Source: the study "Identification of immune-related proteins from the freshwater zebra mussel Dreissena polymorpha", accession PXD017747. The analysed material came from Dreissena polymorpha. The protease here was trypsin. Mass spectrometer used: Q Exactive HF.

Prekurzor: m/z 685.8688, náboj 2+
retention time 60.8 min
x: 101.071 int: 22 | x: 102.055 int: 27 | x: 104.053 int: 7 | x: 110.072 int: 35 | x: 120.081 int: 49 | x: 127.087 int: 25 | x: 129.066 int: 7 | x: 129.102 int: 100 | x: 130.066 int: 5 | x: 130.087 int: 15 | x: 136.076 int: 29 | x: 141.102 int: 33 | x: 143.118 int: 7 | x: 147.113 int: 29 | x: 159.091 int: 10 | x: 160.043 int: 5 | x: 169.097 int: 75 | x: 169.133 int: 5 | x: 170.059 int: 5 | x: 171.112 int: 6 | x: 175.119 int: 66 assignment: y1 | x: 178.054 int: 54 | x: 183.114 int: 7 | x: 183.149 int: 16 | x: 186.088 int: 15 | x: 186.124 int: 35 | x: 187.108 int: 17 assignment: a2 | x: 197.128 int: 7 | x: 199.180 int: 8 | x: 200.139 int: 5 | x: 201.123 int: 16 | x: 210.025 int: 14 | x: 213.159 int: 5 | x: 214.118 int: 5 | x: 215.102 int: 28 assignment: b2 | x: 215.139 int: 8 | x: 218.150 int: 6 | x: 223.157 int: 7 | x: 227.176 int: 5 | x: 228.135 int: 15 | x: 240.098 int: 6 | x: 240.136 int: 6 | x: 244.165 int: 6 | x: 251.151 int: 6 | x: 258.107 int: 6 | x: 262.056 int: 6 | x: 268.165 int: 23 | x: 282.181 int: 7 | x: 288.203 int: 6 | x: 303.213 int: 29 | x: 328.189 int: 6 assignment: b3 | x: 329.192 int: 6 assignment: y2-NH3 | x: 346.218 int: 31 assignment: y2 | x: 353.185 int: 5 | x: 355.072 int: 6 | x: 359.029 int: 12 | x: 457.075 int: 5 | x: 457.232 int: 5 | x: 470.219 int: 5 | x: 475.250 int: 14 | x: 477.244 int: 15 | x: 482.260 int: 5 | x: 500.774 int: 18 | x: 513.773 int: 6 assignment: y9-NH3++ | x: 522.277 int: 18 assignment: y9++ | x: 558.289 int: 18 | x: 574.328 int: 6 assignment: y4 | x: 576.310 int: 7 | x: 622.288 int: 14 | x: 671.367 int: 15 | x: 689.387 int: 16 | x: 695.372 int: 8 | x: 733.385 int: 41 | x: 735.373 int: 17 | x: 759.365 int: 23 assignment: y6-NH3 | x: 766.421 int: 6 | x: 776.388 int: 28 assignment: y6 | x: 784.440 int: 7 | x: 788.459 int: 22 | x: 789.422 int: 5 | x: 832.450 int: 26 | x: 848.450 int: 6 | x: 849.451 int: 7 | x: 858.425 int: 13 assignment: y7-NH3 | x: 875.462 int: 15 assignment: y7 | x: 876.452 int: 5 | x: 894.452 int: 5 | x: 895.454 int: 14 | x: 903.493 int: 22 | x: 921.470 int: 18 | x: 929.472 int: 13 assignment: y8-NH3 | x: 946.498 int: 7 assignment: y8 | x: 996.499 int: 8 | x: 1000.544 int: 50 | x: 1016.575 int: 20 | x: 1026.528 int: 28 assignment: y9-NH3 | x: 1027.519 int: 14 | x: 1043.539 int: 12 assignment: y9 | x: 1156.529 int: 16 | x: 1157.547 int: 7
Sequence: VDLPAVSDIDK[Carbamyl]R
Match confidence: 90%
Other contenders: none in contention
Modifications: carbamylation on K11
Calculated monoisotopic mass: 1369.7201 Da
Error: +2.1 ppm
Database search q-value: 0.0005
Species: Dreissena polymorpha
Stretches of unproven order: V1-D2, S7-D8, I9-D10